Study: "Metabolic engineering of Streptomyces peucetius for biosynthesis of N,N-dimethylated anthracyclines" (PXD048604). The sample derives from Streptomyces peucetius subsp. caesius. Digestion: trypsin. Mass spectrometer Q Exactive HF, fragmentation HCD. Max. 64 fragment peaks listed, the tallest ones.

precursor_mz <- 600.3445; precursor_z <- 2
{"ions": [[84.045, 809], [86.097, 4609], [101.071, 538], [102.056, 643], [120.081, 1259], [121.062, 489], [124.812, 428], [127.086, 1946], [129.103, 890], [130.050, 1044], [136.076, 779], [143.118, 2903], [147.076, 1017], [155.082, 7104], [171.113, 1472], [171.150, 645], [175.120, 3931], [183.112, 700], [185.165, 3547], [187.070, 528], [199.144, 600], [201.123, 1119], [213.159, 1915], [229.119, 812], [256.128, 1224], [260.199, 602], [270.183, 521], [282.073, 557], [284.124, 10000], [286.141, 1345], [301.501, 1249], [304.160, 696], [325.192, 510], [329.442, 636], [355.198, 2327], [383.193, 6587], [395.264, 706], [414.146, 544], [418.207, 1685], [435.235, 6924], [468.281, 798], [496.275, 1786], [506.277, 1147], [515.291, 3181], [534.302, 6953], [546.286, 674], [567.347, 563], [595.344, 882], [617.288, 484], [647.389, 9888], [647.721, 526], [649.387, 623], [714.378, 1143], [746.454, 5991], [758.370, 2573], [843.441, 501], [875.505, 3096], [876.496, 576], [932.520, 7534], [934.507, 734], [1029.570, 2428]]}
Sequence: VAPGEVIVPYR
Estimated confidence: high
Also possible: none close
Modified residues: none | Elemental formula: C56H90N14O15 | Calculated mass: 1198.6710 Da | Precursor error: +2.9 ppm | Share of listed intensity explained: 80% | Observed mass: 1198.674 Da | Residues the ladder does not order: V1-A2, P9-Y10
What each peak is: 284.124 [internal PGE], 647.389 [y5], 932.520 [y8], 155.082 [internal PG], 534.302 [y4], 435.235 [y3], 383.193 [internal PGEV], 746.454 [y6], 86.097 [imm L/I], 175.120 [y1], 185.165 [internal VI-CO], 515.291 [y9++], 875.505 [y7], 143.118 [a2], 1029.570 [y9], 127.086 [internal PG-CO], 213.159 [internal VI], 496.275 [internal PGEVI], 418.207 [y3-NH3], 171.113 [b2], 286.141 [internal GEV], 506.277 [y9-H2O++], 201.123 [internal EV-CO], 595.344 [internal PGEVIV], 229.119 [internal EV], 84.045 [imm E-H2O], 136.076 [imm Y], 102.056 [imm E], 187.070 [internal GE], 325.192 [b4]